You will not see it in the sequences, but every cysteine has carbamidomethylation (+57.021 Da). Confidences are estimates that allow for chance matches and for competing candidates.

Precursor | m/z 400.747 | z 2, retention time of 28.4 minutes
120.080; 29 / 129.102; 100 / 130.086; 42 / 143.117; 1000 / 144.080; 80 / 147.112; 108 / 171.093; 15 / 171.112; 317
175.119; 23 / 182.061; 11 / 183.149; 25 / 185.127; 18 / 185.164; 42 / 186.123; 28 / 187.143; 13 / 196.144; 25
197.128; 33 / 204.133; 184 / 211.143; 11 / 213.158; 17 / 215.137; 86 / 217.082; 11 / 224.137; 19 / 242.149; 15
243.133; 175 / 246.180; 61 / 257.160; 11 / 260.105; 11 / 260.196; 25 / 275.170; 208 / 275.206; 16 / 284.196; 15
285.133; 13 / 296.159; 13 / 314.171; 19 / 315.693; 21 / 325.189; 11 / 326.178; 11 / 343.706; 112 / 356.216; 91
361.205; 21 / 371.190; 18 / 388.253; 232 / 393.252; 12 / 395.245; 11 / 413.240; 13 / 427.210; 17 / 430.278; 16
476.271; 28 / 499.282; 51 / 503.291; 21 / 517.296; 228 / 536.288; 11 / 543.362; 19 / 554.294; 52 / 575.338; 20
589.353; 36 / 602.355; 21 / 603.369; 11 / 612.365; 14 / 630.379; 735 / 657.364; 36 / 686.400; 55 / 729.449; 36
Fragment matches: {"147.112": "y1+ +K", "204.133": "y2+ +G", "275.170": "y3+ +A", "388.253": "y4+ +L", "517.296": "y5+ +E", "630.379": "y6+ +L", "315.693": "y6++", "729.449": "y7+ +V", "171.112": "b2+ +AV", "284.196": "b3+ +L", "413.240": "b4+ +E", "129.102": "y1-H2O+", "130.086": "y1-NH3+", "186.123": "y2-H2O+", "257.160": "y3-H2O+", "499.282": "y5-H2O+", "612.365": "y6-H2O+", "143.117": "a2+", "185.127": "internal LA", "185.164": "internal VL-CO", "213.158": "internal VL", "215.137": "internal LE-CO", "242.149": "internal LAG", "243.133": "internal LE", "296.159": "internal ELA-H2O", "314.171": "internal ELA", "356.216": "internal LEL", "371.190": "internal ELAG"}
Putative peptide: AVLELAGK
Chance of being right: 99%
Calculated mass: 799.4804 Da; Share of listed intensity explained: 80%; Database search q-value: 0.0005; Protein match: MTOR-associated protein MEAK7 (eak-7, Q21342); Residues: 375-382; Protein's organism: Caenorhabditis elegans; Measured neutral mass: 799.479 Da; Order taken from the database: none

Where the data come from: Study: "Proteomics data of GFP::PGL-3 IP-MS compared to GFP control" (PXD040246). The biological material was derived from Caenorhabditis elegans. Sample conditions: material: embryos; treatment: heat stress (26 °C); extract: GFP-Trap immunoprecipitation. The protease here was trypsin. The instrument in this experiment was Orbitrap Exploris 480; ions were fragmented by HCD.